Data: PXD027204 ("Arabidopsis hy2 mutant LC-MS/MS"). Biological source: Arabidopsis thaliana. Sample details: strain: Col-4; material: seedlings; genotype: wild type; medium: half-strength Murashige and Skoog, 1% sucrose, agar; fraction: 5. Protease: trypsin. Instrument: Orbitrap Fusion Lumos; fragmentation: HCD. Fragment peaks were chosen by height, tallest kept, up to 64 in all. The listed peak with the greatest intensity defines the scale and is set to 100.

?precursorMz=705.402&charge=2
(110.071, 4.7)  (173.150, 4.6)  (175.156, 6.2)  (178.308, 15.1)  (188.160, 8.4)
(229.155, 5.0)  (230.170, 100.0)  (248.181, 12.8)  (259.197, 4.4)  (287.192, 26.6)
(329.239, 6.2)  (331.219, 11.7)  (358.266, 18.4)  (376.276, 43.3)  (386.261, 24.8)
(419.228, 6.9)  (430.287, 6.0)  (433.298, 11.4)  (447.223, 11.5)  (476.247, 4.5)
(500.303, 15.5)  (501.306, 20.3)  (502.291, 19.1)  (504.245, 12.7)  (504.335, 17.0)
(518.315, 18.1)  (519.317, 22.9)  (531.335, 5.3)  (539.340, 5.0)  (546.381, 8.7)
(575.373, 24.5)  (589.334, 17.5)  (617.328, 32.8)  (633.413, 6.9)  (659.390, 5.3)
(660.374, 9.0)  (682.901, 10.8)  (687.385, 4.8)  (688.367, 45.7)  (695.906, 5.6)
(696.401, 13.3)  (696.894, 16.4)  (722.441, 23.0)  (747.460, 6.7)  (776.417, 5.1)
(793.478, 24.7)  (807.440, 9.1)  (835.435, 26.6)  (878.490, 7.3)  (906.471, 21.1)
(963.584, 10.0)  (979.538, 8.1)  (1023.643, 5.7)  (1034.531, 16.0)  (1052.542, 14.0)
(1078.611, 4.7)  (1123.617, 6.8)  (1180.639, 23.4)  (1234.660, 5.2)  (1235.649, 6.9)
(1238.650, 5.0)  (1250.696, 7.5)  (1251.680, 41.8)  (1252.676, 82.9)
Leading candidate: (tmt)-GC(cam)GIAFAQK(tmt)
Posterior probability: 95%
PTMs: a TMT 6/10/11-plex tag on the N-terminus, carbamidomethylation on C2 and a TMT 6/10/11-plex tag on K9
Elemental formula: C57[13C]8H106N14[15N]2O16S
Calculated monoisotopic mass: 1408.7903 Da
Explained intensity: 53%
Cleavages seen: 8 of 8
Residues whose order the peaks leave open: none
Fragment ions:
m/z 230.170: intact tag
m/z 259.197: a1
m/z 287.192: b1
m/z 358.266: y1-H2O
m/z 376.276: y1
m/z 419.228: a2
m/z 447.223: b2
m/z 476.247: a3
m/z 504.245: b3
m/z 504.335: y2
m/z 575.373: y3
m/z 589.334: a4
m/z 617.328: b4
m/z 660.374: a5
m/z 688.367: b5
m/z 696.401: precursor-H2O++
m/z 696.894: precursor-NH3++
m/z 722.441: y4
m/z 793.478: y5
m/z 807.440: a6
m/z 835.435: b6
m/z 906.471: b7
m/z 963.584: y7
m/z 1034.531: b8
m/z 1123.617: y8